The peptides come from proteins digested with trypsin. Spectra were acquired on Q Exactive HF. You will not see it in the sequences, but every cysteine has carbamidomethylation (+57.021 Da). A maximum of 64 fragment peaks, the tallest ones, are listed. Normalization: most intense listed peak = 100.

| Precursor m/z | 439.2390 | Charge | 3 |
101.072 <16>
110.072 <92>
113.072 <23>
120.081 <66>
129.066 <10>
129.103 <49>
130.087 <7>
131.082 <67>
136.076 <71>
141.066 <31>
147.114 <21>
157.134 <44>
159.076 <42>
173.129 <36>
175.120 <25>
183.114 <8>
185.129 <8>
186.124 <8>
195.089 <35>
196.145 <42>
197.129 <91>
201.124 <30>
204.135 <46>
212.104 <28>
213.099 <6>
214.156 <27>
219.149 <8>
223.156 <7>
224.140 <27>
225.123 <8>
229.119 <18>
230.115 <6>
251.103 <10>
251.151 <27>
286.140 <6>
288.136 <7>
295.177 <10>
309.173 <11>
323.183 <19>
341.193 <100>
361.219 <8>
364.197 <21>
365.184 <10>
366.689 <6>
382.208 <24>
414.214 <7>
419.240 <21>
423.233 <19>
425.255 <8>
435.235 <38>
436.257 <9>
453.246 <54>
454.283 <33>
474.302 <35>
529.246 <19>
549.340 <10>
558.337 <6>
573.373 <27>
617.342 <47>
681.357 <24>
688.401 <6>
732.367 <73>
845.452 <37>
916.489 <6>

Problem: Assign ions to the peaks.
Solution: {"147.114": "y1 +K", "204.135": "y2 +G", "341.193": "y3 +H", "454.283": "y4 +L", "617.342": "y5 +Y", "309.173": "y5(2+)", "732.367": "y6 +D", "366.689": "y6(2+)", "845.452": "y7 +L", "423.233": "y7(2+)", "916.489": "y8 +A", "129.103": "y1-H2O", "130.087": "y1-NH3", "186.124": "y2-H2O", "323.183": "y3-H2O", "224.140": "b2-H2O", "225.123": "b2-NH3", "295.177": "b3-H2O", "382.208": "b4-H2O", "453.246": "b5-H2O", "681.357": "b7-H2O", "101.072": "a1", "214.156": "a2", "131.082": "AS-CO internal", "141.066": "AS-H2O internal", "157.134": "LA-CO internal", "159.076": "AS internal", "185.129": "LA internal", "195.089": "HG internal", "201.124": "LD-CO internal", "212.104": "ASA-H2O internal", "223.156": "LH-CO internal", "229.119": "LD internal", "230.115": "ASA internal", "251.151": "LH internal", "414.214": "YLH internal", "110.072": "Imm-H", "136.076": "Imm-Y"}

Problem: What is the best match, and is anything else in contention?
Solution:
1) QLASALDYLHGK 0.99

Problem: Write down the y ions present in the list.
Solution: y1, y2, y3, y4, y5, y6, y7 and y8.

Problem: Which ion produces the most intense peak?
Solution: The ion observed at m/z 341.193 is y3. It represents the last 3 residues (HGK), charge 1+.

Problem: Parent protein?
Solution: non-specific serine/threonine protein kinase (DPMN_129770, A0A9D4K0U8), residues 116 to 127.